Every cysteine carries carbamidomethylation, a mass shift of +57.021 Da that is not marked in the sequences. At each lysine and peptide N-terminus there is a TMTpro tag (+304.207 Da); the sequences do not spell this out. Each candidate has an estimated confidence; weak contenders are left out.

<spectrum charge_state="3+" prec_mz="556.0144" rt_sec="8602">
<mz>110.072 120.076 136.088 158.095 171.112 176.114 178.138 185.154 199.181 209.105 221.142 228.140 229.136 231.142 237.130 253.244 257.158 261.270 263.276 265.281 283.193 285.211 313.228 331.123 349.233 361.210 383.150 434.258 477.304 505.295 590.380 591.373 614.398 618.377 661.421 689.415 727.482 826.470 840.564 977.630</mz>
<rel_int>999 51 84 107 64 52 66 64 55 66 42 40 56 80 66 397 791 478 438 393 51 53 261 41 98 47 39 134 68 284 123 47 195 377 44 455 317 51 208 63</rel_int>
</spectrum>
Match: EAIAHLLGVALVR
Probability correct: 99%
Mods: only the fixed ones
Theoretical neutral mass: 1665.0262 Da
Intensity explained: 60%
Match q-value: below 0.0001
Organism: Cricetulus griseus
Residues whose order the peaks leave open: G8-R13
Marked peaks:
H immonium	110.072
y1-NH3	158.095
int LG	171.112
int AH	209.105
y4-NH3²⁺	221.142
y2-NH3	257.158
b1	434.258
a2	477.304
b2	505.295
a3	590.380
y6	614.398
b3	618.377
a4	661.421
b4	689.415
y7	727.482
b5	826.470
y8	840.564
y9	977.630

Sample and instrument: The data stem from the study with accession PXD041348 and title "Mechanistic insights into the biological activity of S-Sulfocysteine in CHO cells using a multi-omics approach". Sample organism: Cricetulus griseus. Conditions of this sample: run type: fraction series; strain: CHO-K1 GS; material: cells; extract: tryptic peptides, high pH reversed-phase fraction; fraction: fraction 4. The protease used was trypsin. Instrument for these spectra: timsTOF Pro.